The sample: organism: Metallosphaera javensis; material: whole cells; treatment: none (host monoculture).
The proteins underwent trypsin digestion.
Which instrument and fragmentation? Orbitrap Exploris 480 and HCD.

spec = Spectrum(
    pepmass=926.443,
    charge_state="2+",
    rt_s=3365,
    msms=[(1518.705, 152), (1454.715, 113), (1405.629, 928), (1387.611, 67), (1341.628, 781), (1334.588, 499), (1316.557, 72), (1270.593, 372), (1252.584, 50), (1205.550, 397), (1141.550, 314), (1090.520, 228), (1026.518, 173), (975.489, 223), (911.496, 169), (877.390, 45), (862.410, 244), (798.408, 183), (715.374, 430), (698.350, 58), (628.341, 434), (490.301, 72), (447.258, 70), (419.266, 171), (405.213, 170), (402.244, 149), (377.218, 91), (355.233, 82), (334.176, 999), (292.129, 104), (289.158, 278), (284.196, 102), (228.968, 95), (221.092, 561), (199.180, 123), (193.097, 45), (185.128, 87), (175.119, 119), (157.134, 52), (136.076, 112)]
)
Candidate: YGLIAEDDLM[Oxidation]SPEINR - 99%
Molecular formula: C79H126N20O29S | Explained intensity: 92% | Bonds covered: 13 of 15 | Observed mass: 1850.871 Da
Peak annotations: 136.076 is Y immonium, 157.134 is internal-IA-CO, 175.119 is y1+, 185.128 is internal-IA, 193.097 is a2+, 221.092 is b2+, 284.196 is internal-GLI, 289.158 is y2+, 334.176 is b3+, 355.233 is internal-GLIA, 402.244 is y3+, 419.266 is a4+, 447.258 is b4+, 628.341 is y5+, 698.350 is y6-NH3+, 715.374 is y6+, 798.408 is y7-CH4SO+, 862.410 is y7+, 877.390 is b8+, 911.496 is y8-CH4SO+, 975.489 is y8+, 1026.518 is y9-CH4SO+, 1090.520 is y9+, 1141.550 is y10-CH4SO+, 1205.550 is y10+, 1270.593 is y11-CH4SO+, 1334.588 is y11+, 1341.628 is y12-CH4SO+, 1387.611 is y12-H2O+, 1405.629 is y12+, 1454.715 is y13-CH4SO+, 1518.705 is y13+